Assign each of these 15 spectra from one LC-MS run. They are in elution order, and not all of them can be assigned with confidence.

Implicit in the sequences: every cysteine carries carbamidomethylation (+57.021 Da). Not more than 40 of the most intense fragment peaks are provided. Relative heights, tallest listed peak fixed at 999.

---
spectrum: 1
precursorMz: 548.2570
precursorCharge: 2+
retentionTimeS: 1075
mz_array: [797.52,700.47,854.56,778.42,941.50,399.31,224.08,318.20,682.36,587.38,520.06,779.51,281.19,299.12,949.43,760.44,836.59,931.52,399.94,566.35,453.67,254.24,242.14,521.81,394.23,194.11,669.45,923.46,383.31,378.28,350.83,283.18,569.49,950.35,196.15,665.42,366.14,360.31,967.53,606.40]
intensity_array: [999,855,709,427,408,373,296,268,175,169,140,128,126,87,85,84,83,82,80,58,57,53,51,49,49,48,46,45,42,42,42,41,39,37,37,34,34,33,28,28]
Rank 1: no reliable match

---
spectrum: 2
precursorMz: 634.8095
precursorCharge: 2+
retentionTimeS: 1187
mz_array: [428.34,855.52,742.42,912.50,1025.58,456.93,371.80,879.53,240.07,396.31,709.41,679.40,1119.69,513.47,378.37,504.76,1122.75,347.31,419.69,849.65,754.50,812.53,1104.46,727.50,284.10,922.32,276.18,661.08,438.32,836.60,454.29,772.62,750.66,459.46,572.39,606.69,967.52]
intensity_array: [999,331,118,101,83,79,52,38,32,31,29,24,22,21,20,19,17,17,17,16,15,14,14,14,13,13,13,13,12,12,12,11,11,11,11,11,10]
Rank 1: VGSP(ox)GP(ox)P(ox)GPQAEK
Match confidence: 0.75
Other contenders: n/a
What each peak is:
428.34 → y8(2+)
855.52 → y8
742.42 → y7
912.50 → y9
1025.58 → y10
456.93 → y9(2+)
371.80 → y7(2+)
396.31 → b5-H2O
679.40 → b8-H2O
513.47 → y10(2+)
347.31 → y3
572.39 → y5

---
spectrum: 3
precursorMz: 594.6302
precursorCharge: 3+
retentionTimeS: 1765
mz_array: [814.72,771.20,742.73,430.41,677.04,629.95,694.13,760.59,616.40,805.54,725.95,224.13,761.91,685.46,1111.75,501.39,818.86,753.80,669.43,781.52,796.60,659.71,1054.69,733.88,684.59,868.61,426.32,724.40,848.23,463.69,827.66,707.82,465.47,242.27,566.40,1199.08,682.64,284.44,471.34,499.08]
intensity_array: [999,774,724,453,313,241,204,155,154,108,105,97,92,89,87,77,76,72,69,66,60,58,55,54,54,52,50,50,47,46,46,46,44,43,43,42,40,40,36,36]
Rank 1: unknown

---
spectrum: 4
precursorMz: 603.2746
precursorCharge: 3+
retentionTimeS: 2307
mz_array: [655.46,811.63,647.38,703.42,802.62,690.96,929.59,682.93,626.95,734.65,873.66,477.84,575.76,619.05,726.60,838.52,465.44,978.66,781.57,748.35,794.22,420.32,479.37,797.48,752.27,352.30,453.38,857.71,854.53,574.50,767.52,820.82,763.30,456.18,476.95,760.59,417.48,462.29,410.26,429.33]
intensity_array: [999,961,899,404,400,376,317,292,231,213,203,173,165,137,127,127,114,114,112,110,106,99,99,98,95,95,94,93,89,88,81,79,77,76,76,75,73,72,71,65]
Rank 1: GEP(ox)GSAGPQGPPGPSGEEGK
Match confidence: 0.45
Other contenders: GEPGSAGPQGPP(ox)GPSGEEGK (confidence 0.20)
Same sequence; the site is what is uncertain.
What each peak is for the first candidate:
811.63 → y18(2+)
647.38 → y14(2+)
703.42 → y7
802.62 → b18(2+) or y18-H2O(2+)
682.93 → y15(2+)
477.84 → y10(2+)
619.05 → y13(2+)
726.60 → y16(2+)
797.48 → b9
352.30 → y7(2+)
854.53 → b10
760.59 → y8
462.29 → y4
429.33 → y9(2+)

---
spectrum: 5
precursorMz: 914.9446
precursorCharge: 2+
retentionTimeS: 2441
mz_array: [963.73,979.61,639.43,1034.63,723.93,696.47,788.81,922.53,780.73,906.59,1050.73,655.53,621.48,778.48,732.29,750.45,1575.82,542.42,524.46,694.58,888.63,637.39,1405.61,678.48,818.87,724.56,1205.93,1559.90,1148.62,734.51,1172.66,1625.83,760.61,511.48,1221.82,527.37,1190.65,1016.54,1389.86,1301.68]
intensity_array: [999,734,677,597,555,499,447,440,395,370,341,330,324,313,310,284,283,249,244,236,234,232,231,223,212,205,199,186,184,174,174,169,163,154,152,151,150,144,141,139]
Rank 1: VGPP(ox)GP(ox)SGNAGPP(ox)GPP(ox)GPAGK
Match confidence: 0.30
Other contenders: VGP(ox)P(ox)GPSGNAGPP(ox)GPP(ox)GPAGK (confidence 0.30)
Same sequence; the site is what is uncertain.
What each peak is for the first candidate:
963.73 → y11
639.43 → y7
1034.63 → y12
696.47 → y8
788.81 → y18(2+)
906.59 → y10
621.48 → y7-H2O
778.48 → b9-NH3
732.29 → y17(2+)
1575.82 → y18
542.42 → y6
524.46 → y6-H2O
694.58 → y16-H2O(2+)
1405.61 → y16
678.48 → y8-H2O
1148.62 → y13
1172.66 → b14-H2O
1625.83 → b19
1190.65 → b14

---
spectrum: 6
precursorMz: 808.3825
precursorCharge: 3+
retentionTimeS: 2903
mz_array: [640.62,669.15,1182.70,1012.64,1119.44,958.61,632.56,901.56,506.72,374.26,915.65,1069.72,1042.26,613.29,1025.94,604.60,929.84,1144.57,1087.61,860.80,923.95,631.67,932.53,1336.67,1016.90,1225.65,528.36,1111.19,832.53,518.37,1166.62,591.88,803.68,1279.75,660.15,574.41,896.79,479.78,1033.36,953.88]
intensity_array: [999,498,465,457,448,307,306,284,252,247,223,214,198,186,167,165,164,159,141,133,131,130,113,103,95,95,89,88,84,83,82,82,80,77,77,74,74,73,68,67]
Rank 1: GEPGPQGHAGAQGPP(ox)GPP(ox)GINGSP(ox)GGK
Match confidence: 0.70
Other contenders: n/a
What each peak is:
640.62 → y14(2+)
669.15 → y15(2+)
1182.70 → y13
1012.64 → y11
1119.44 → y25(2+)
632.56 → y7
374.26 → y4
915.65 → y10
1069.72 → y12
1042.26 → y23(2+)
1025.94 → b23(2+)
929.84 → y21(2+)
1144.57 → b13
1087.61 → b12
631.67 → y14-H2O(2+)
1336.67 → y15
832.53 → y19(2+)
518.37 → y6
591.88 → y13(2+)
1279.75 → y14
660.15 → y15-H2O(2+)
896.79 → b20(2+)
1033.36 → y23-H2O(2+)
953.88 → b21(2+)

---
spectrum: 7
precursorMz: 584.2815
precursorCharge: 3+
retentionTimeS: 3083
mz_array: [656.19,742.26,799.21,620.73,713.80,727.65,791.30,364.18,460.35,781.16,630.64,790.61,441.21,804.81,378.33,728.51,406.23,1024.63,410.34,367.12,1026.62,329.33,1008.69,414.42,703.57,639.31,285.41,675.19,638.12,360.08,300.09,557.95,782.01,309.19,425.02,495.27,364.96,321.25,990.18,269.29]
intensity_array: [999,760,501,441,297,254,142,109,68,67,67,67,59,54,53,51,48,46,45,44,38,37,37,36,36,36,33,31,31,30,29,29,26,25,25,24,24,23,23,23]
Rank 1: GPNGDAGRP(ox)GEPGLMGPR
Match confidence: 0.70
Other contenders: n/a
What each peak is:
656.19 → y13(2+)
742.26 → y15(2+)
799.21 → y16(2+)
620.73 → y12(2+)
713.80 → y14(2+)
727.65 → y7
364.18 → y7(2+)
460.35 → y4
630.64 → y6
441.21 → b5
728.51 → y7 M+1
1024.63 → b11
1026.62 → y10
329.33 → y3
309.19 → b4-NH3
269.29 → b3

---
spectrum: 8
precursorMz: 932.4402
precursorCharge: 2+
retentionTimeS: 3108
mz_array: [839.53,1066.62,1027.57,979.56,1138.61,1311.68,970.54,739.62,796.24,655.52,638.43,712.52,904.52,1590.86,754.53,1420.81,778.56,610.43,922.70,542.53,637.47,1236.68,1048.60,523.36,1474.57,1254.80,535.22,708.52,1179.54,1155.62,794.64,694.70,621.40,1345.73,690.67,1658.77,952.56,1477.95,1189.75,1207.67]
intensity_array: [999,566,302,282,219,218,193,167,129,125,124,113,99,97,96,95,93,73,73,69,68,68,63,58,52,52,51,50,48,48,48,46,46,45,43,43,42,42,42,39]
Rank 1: GEP(ox)GPVGVQGPP(ox)GP(ox)AGEEGK
Match confidence: 0.20
Other contenders: GEP(ox)GPVGVQGP(ox)P(ox)GPAGEEGK (confidence 0.20)
Same sequence; the site is what is uncertain.
What each peak is for the first candidate:
839.53 → y18(2+)
1027.57 → y11
1138.61 → y12-NH3
1311.68 → y14
970.54 → y10
754.53 → y16(2+)
610.43 → b7
1236.68 → y13-H2O
1254.80 → y13
535.22 → b6-H2O
1155.62 → y12
1345.73 → b15
952.56 → y10-H2O

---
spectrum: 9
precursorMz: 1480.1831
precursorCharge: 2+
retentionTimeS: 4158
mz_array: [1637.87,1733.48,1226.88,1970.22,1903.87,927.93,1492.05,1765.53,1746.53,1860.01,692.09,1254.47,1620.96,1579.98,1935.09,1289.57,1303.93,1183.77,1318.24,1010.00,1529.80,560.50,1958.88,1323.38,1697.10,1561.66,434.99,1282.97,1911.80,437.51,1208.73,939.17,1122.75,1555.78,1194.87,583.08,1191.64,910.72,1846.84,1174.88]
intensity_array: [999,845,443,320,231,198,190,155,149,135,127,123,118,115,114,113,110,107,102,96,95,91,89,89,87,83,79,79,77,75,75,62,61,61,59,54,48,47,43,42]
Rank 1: GPP(ox)GAAGAP(ox)GPQGFQGPAGEP(ox)GEP(ox)GQTGPAGAR
Match confidence: 0.30
Other contenders: n/a
What each peak is:
1637.87 → y18
1226.88 → y13
1970.22 → y21
1903.87 → b22
1620.96 → y18-NH3
1318.24 → y29(2+)
1529.80 → b18-H2O
1282.97 → y28(2+)
1208.73 → y13-H2O
1194.87 → b14
910.72 → y10-NH3
1846.84 → b21

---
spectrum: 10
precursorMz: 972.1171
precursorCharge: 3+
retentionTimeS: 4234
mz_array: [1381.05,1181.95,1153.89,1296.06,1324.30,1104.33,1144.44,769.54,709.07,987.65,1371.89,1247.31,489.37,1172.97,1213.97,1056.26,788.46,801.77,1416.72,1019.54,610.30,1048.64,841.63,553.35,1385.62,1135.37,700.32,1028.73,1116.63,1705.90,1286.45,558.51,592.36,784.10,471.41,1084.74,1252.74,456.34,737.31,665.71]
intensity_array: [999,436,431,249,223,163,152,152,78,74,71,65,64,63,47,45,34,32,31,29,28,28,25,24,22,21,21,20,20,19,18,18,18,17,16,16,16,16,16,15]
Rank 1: GPP(ox)GPMGPP(ox)GLAGPPGESGREGAP(ox)GAEGSP(ox)GR
Match confidence: 0.45
Other contenders: GPP(ox)GPMGPPGLAGPP(ox)GESGREGAP(ox)GAEGSP(ox)GR (confidence 0.30)
Same sequence; the site is what is uncertain.
What each peak is for the first candidate:
1381.05 → y30(2+)
1181.95 → y26(2+)
1296.06 → y28(2+)
1324.30 → y29(2+)
1104.33 → y24(2+) or b25-H2O(2+)
1144.44 → y25-H2O(2+) or y25-NH3(2+)
709.07 → y15(2+)
987.65 → y11
1371.89 → y30-H2O(2+)
1247.31 → y27(2+)
489.37 → y5
1213.97 → b27(2+)
788.46 → y26(3+)
1416.72 → y15
610.30 → b7
553.35 → b6
1028.73 → b23(2+)
1116.63 → y12

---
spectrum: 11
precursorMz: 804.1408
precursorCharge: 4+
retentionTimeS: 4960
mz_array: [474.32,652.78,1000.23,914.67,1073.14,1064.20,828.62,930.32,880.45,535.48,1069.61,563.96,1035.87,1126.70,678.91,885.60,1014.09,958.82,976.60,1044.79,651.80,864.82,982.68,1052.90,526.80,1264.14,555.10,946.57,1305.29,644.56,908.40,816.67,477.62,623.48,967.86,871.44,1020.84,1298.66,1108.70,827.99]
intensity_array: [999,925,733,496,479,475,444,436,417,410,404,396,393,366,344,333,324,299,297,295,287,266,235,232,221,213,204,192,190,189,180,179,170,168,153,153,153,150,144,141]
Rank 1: no peptide assigned

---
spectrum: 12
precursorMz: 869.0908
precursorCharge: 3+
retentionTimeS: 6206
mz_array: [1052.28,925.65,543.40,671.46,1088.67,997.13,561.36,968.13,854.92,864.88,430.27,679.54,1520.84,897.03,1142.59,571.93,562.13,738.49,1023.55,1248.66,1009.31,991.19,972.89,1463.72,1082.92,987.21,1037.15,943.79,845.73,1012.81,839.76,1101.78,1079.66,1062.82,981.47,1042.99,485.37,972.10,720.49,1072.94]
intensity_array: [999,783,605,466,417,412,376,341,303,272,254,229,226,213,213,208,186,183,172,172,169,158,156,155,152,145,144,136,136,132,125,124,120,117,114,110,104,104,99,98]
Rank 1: GSDGSVGPVGPAGPIGSAGPP(ox)GFP(ox)GAP(ox)GP(ox)K
Match confidence: 0.35
Other contenders: n/a
What each peak is:
1052.28 → y24(2+)
925.65 → y21(2+)
543.40 → y11(2+)
671.46 → y7
1088.67 → b26(2+)
968.13 → b23(2+)
430.27 → y4
679.54 → y15(2+)
1520.84 → b19
897.03 → y20(2+)
1142.59 → y12
571.93 → y12(2+)
1023.55 → y23(2+)
1248.66 → b15
1463.72 → b18
1101.78 → y25(2+)
1079.66 → b26-H2O(2+)
981.47 → b12

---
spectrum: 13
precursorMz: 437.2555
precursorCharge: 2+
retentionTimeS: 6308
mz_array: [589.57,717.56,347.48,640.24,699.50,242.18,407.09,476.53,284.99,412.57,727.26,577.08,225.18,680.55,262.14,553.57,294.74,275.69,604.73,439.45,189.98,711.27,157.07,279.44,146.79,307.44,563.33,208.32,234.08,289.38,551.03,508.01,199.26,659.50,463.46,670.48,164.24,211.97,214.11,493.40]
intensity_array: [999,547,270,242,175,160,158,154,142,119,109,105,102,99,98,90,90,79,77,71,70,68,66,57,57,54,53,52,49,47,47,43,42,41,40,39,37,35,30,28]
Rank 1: (carb)-LQLELSK
Match confidence: 0.90
Other contenders: n/a
Elemental formula: C38H68N10O13 | Cleavages seen: 4 of 6
What each peak is:
589.57 → y5
717.56 → y6
640.24 → b5
699.50 → y6-H2O or a6
284.99 → b2
727.26 → b6
157.07 → b1
234.08 → y2

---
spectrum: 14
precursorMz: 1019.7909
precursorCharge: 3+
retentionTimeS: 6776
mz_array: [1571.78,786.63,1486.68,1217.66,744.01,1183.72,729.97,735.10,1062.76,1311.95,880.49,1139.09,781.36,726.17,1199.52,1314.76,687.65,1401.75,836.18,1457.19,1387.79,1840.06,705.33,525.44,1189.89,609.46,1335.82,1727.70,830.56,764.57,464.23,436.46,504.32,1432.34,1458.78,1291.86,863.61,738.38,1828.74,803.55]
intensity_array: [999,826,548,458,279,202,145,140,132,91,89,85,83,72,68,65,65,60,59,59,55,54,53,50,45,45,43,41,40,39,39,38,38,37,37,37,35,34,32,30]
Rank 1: GHP(ox)GAP(ox)GPSGSP(ox)GLP(ox)GVP(ox)GSMGDMVNYDEIK
Match confidence: 0.35
Other contenders: n/a
What each peak is:
1571.78 → y14
786.63 → y14(2+)
1486.68 → b17
1217.66 → b14
744.01 → b17(2+)
1183.72 → y10
729.97 → y13(2+)
735.10 → b17-H2O(2+)
1062.76 → y20(2+)
1311.95 → y26(2+)
880.49 → y7
1139.09 → b25(2+)
781.36 → y6
1199.52 → b14-H2O
1314.76 → y11
1401.75 → y12
836.18 → y15(2+)
1387.79 → b16
609.46 → b14(2+)
1727.70 → y16
764.57 → y6-NH3
436.46 → b5
504.32 → y4
1432.34 → y29(2+)
1458.78 → y13

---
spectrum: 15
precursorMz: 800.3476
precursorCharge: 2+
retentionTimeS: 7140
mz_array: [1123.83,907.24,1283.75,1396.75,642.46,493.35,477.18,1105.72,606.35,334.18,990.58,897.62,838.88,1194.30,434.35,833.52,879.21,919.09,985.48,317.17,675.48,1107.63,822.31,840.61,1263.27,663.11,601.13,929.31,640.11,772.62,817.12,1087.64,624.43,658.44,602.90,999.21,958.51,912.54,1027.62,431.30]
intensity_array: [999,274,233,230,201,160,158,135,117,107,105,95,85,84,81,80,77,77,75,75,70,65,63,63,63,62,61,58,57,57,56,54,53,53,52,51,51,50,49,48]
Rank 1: (carb)-CLCPEGFSLSSSGR
Match confidence: 0.90
Other contenders: n/a
Elemental formula: C64H102N20O24S2 | Cleavages seen: 9 of 13
What each peak is:
1123.83 → y11
907.24 → b7
1283.75 → y12
1396.75 → y13
642.46 → y12(2+)
493.35 → y5
477.18 → b3
1105.72 → y11-H2O
606.35 → y6
897.62 → y9
1194.30 → b10
317.17 → b2
1107.63 → b9
840.61 → y8

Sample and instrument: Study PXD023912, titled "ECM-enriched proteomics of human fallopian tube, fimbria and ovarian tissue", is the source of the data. Taxonomy: Homo sapiens. Sample details: material: ovary; clinical group: healthy; extract: ECM-enriched fraction. Protease used: trypsin. Acquired on Q Exactive. Fragment tolerance: 0.5 m/z.